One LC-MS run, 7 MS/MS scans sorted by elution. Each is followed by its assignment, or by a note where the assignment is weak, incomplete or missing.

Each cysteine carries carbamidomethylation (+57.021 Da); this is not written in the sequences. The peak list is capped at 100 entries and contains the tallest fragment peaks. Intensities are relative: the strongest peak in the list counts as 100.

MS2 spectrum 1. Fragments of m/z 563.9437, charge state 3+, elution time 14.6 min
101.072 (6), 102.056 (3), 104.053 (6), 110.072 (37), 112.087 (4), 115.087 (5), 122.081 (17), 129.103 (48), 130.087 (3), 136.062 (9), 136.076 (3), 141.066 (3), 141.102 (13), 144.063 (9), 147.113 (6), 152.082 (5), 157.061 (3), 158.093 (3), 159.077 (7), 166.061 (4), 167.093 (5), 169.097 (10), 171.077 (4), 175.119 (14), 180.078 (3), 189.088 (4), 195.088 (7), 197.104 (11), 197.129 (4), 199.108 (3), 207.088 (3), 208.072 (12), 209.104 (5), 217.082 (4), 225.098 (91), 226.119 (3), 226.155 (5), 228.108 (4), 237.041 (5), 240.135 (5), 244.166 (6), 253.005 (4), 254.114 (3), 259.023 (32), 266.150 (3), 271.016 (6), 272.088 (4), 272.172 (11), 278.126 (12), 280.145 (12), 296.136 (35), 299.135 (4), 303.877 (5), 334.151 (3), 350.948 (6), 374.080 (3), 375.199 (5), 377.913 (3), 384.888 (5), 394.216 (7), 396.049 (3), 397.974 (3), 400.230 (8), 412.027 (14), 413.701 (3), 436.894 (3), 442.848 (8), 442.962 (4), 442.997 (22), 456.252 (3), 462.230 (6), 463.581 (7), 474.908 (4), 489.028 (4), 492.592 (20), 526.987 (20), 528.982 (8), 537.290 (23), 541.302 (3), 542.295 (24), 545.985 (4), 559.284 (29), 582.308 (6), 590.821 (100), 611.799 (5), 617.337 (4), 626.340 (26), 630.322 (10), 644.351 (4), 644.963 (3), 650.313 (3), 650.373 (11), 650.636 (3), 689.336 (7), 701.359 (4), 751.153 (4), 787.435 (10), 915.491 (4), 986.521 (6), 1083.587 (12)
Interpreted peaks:
147.113 → y1
375.199 → y3
462.230 → y4
559.284 → y5
280.145 → y5(2+)
630.322 → y6
701.359 → y7
217.082 → b2
541.302 → b5
129.103 → y1-H2O
130.087 → y1-NH3
189.088 → a2
102.056 → immonium E
Sequence: SEKPVASSDSAAPSNNK picked at isotope +1 (0.90)

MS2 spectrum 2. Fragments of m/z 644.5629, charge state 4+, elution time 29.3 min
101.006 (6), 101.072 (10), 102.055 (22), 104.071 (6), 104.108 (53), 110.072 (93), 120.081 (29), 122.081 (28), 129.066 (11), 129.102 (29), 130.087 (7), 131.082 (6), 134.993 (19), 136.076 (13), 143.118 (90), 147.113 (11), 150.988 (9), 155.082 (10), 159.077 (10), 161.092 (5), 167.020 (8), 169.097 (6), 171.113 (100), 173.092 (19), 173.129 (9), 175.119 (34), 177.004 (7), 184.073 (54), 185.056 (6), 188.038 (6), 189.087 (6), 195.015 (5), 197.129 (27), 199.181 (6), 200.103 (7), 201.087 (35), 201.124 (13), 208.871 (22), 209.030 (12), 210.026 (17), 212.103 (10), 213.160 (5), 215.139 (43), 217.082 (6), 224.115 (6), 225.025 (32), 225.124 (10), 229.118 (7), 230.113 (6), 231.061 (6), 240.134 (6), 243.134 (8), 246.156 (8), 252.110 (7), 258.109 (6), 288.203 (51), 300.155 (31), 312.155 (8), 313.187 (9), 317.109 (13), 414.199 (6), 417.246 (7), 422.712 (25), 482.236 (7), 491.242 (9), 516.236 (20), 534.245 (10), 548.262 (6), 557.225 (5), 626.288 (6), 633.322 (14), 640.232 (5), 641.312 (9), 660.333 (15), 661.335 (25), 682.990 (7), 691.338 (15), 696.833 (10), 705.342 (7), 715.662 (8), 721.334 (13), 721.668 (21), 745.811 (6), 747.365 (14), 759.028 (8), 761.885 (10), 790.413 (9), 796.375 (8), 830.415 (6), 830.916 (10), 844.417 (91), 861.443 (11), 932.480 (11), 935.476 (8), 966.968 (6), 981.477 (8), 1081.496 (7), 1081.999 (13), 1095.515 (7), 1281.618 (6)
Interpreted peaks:
175.119 → y1
288.203 → y2
417.246 → y3
633.322 → y5
747.365 → y6
844.417 → y7
422.712 → y7(2+)
981.477 → y8
491.242 → y8(2+)
1095.515 → y9
548.262 → y9(2+)
1281.618 → y11
641.312 → y11(2+)
705.342 → y12(2+)
761.885 → y13(2+)
830.415 → y14(2+)
682.990 → y18(3+)
1081.496 → y19(2+)
721.334 → y19(3+)
759.028 → y20(3+)
171.113 → b2
300.155 → b3
414.199 → y7-NH3(2+)
482.236 → y8-H2O(2+)
696.833 → y12-NH3(2+)
143.118 → a2
131.082 → int TG-CO
159.077 → int TG
173.092 → int AE-CO
189.087 → int DT-CO
201.087 → int AE
201.124 → int ID-CO
212.103 → int PN
215.139 → int EI-CO
217.082 → int DT
224.115 → int NH-CO
225.124 → int EI-H2O
229.118 → int ID
231.061 → int DD
243.134 → int EI
252.110 → int NH
101.072 → immonium Q
102.055 → immonium E
110.072 → immonium H
721.668 → y19(3+) iso1
830.916 → y14(2+) iso1
1081.999 → y19(2+) iso1
Sequence: VAEIDDTGNHLQSVNHPNSEEIR picked at isotope +1 (0.98)

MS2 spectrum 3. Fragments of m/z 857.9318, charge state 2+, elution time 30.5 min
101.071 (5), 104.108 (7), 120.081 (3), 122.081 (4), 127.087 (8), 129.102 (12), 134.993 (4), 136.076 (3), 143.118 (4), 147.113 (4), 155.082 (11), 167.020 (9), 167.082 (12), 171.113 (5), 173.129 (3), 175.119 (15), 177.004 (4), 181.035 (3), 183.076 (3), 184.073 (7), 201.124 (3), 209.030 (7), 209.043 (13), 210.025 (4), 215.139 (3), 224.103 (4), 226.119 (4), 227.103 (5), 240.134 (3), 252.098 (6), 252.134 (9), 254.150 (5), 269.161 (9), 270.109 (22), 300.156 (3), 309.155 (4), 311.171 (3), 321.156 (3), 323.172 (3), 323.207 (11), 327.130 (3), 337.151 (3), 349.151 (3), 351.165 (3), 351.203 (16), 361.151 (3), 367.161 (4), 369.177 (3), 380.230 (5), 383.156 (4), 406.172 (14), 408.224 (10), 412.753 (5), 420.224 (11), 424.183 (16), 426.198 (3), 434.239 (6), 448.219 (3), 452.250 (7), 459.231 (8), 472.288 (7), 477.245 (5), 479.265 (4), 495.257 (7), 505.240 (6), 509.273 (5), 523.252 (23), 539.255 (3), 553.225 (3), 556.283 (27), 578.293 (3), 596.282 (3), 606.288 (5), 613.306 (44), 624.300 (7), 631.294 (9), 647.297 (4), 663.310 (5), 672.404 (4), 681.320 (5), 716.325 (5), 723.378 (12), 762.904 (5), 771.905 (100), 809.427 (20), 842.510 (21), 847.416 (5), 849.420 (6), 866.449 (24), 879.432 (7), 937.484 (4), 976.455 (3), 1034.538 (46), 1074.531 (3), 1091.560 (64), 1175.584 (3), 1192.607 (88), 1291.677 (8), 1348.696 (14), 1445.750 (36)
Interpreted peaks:
175.119 → y1
459.231 → y4
556.283 → y5
613.306 → y6
809.427 → y8
866.449 → y9
937.484 → y10
1034.538 → y11
1091.560 → y12
1192.607 → y13
1291.677 → y14
1348.696 → y15
1445.750 → y16
723.378 → y16(2+)
771.905 → y17(2+)
270.109 → b3
367.161 → b4
424.183 → b5
523.252 → b6
624.300 → b7
681.320 → b8
539.255 → y5-NH3
596.282 → y6-NH3
1074.531 → y12-NH3
1175.584 → y13-NH3
762.904 → y17-H2O(2+)
252.098 → b3-H2O
349.151 → b4-H2O
406.172 → b5-H2O
505.240 → b6-H2O
606.288 → b7-H2O
663.310 → b8-H2O
495.257 → a6
127.087 → int GP-CO
155.082 → int GP
173.129 → int VT-CO
201.124 → int VT
226.119 → int GPA
252.134 → int GPP
254.150 → int PGV
309.155 → int GPPG
311.171 → int GPVG
323.172 → int PAGP
351.203 → int PPGV
452.250 → int PPGVT
479.265 → int PAGPVG
509.273 → int PPGVTG
Sequence: DGPPGVTGPAGPVGPP(ox)GNR (0.70)

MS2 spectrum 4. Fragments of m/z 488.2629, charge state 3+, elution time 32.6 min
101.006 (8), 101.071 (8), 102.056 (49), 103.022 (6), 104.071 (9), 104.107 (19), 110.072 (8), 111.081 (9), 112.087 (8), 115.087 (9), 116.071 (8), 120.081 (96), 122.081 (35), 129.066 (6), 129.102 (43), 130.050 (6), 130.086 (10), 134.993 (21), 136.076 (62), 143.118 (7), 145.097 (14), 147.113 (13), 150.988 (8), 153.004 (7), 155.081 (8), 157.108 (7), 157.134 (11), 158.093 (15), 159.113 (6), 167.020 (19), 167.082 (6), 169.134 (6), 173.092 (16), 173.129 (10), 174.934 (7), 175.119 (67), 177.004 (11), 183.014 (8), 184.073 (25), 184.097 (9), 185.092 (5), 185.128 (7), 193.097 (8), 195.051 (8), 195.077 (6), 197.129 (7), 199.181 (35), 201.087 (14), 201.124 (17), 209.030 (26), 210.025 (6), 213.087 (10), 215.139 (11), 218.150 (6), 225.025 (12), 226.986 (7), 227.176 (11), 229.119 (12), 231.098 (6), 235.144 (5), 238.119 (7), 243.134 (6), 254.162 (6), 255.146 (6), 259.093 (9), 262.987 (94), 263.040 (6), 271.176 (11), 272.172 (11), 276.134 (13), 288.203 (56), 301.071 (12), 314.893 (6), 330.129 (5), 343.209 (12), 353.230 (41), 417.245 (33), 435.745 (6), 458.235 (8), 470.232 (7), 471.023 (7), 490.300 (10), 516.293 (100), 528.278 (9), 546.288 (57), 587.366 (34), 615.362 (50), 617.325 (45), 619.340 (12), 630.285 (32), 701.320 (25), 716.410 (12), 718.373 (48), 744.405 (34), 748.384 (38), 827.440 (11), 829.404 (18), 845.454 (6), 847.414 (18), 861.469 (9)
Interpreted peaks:
175.119 → y1
288.203 → y2
417.245 → y3
546.288 → y4
617.325 → y5
718.373 → y6
847.414 → y7
254.162 → b2
353.230 → b3
516.293 → b4
615.362 → b5
744.405 → b6
845.454 → b7
157.108 → y1-H2O
158.093 → y1-NH3
271.176 → y2-NH3
528.278 → y4-H2O
829.404 → y7-H2O
827.440 → b7-H2O
587.366 → a5
716.410 → a6
330.129 → int AEE
102.056 → immonium E
112.087 → immonium R-NH3
136.076 → immonium Y
Sequence: RPVYVETAEELR picked at isotope +1 (0.99)

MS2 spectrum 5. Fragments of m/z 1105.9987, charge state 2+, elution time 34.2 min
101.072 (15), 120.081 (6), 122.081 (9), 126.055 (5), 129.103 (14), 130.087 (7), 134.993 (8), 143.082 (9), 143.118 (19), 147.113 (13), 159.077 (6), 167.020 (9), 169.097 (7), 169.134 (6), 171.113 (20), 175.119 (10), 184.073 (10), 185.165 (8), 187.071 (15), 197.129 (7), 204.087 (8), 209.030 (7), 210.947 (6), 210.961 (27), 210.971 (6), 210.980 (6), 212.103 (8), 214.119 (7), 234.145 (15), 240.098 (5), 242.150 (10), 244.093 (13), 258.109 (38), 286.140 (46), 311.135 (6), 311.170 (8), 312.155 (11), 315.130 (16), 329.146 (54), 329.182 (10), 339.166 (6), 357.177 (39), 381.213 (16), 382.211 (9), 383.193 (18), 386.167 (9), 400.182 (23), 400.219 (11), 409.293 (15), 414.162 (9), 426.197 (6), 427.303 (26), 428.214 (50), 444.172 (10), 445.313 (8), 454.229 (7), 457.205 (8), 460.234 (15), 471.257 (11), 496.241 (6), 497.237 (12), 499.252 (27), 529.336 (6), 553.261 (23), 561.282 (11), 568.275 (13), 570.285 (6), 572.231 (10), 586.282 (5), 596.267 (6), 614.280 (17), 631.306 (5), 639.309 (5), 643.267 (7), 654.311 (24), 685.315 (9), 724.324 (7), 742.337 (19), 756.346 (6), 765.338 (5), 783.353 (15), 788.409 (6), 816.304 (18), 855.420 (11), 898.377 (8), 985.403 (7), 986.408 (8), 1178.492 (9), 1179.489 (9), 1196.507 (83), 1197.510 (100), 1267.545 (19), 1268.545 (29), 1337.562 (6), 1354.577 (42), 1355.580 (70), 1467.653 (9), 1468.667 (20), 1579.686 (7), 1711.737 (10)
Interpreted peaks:
147.113 → y1
234.145 → y2
381.213 → y3
496.241 → y4
553.261 → y5
654.311 → y6
783.353 → y7
898.377 → y8
985.403 → y9
1196.507 → y11
1267.545 → y12
1354.577 → y13
1467.653 → y14
171.113 → b2
286.140 → b3
357.177 → b4
428.214 → b5
499.252 → b6
614.280 → b7
742.337 → b8
855.420 → b9
129.103 → y1-H2O
130.087 → y1-NH3
765.338 → y7-H2O
1178.492 → y11-H2O
1179.489 → y11-NH3
1337.562 → y13-NH3
339.166 → b4-H2O
596.267 → b7-H2O
724.324 → b8-H2O
143.118 → a2
329.182 → a4
400.219 → a5
471.257 → a6
586.282 → a7
214.119 → int AAA
258.109 → int DAA
315.130 → int ADQ
329.146 → int DAAA
386.167 → int AADQ
414.162 → int PNSD
101.072 → immonium Q
120.081 → immonium F
986.408 → y9 iso1
1197.510 → y11 iso1
1268.545 → y12 iso1
1355.580 → y13 iso1
1468.667 → y14 iso1
Sequence: AVDAAADQISAPNSDETGDFSK picked at isotope +2 (0.95)

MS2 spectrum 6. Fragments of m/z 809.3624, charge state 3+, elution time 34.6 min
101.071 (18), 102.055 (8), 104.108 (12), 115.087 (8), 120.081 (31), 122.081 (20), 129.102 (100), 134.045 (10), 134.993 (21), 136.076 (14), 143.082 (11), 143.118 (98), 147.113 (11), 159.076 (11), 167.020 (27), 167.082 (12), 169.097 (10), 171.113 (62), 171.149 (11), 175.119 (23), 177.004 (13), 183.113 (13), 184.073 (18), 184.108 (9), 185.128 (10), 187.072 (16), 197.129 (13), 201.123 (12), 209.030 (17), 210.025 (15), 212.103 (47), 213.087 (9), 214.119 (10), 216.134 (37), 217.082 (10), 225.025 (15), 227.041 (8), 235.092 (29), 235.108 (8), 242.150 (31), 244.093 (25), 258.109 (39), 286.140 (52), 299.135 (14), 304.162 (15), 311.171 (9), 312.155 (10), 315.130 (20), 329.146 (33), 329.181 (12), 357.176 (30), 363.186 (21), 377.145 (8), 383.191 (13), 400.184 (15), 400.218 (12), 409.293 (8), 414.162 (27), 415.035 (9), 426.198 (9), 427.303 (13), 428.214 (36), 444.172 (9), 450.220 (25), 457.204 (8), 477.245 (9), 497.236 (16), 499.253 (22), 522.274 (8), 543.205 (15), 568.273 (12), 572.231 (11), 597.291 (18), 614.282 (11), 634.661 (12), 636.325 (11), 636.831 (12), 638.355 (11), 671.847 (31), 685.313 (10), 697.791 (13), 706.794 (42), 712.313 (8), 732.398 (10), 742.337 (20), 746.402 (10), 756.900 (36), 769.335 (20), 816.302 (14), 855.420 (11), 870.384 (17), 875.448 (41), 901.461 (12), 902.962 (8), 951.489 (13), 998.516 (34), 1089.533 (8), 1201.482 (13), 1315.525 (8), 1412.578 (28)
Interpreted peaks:
134.045 → y1
235.092 → y2
363.186 → y3
450.220 → y4
597.291 → y5
712.313 → y6
769.335 → y7
870.384 → y8
1201.482 → y11
1315.525 → y12
1412.578 → y13
706.794 → y13(2+)
171.113 → b2
286.140 → b3
357.176 → b4
428.214 → b5
499.253 → b6
614.282 → b7
742.337 → b8
855.420 → b9
217.082 → y2-H2O
697.791 → y13-H2O(2+)
143.118 → a2
329.181 → a4
400.218 → a5
214.119 → int AAA
258.109 → int DAA
299.135 → int PNS
315.130 → int ADQ
329.146 → int DAAA
414.162 → int PNSD
543.205 → int PNSDE
101.071 → immonium Q
102.055 → immonium E
120.081 → immonium F
Sequence: AVDAAADQISAPNSDETGDFSKTD picked at isotope +1 (0.99)

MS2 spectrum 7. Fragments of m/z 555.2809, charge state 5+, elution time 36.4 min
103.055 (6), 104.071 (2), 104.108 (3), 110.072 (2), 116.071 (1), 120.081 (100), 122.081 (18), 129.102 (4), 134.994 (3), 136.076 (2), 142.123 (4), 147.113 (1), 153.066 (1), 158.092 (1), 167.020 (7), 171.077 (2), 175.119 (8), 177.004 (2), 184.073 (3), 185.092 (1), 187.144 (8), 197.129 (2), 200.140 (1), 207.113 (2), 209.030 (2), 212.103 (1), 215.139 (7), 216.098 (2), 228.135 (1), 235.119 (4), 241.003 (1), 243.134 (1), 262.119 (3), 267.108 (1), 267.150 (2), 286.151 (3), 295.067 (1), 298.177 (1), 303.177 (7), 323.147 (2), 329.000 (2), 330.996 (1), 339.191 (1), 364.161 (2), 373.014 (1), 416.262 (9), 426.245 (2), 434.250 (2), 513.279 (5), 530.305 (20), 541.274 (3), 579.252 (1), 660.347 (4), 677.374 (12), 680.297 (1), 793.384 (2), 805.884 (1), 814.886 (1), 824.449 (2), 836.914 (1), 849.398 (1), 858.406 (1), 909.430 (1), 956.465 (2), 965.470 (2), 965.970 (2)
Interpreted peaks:
175.119 → y1
303.177 → y2
416.262 → y3
530.305 → y4
677.374 → y5
339.191 → y5(2+)
824.449 → y6
215.139 → b2
793.384 → b7
836.914 → b15(2+)
158.092 → y1-NH3
286.151 → y2-NH3
513.279 → y4-NH3
541.274 → y9-H2O(2+)
197.129 → b2-H2O
298.177 → b3-H2O
965.470 → b18-H2O(2+)
965.970 → b18-NH3(2+)
187.144 → a2
200.140 → int NL-CO
212.103 → int NP
216.098 → int TN
228.135 → int NL
235.119 → int PH
262.119 → int FN
267.108 → int HE
364.161 → int PHE
110.072 → immonium H
120.081 → immonium F
Sequence: ITTNPHEPLKDHSTTSTSFFNLQR picked at isotope +1 (0.90)

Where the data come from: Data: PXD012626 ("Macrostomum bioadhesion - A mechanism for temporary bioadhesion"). The sample derives from Macrostomum lignano. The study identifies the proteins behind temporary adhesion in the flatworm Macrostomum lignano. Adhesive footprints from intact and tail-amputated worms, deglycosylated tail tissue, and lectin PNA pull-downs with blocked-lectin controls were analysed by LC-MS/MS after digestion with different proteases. Sample details: strain: DV1. The proteins were cleaved with trypsin. Data were collected with HCD fragmentation on Q Exactive.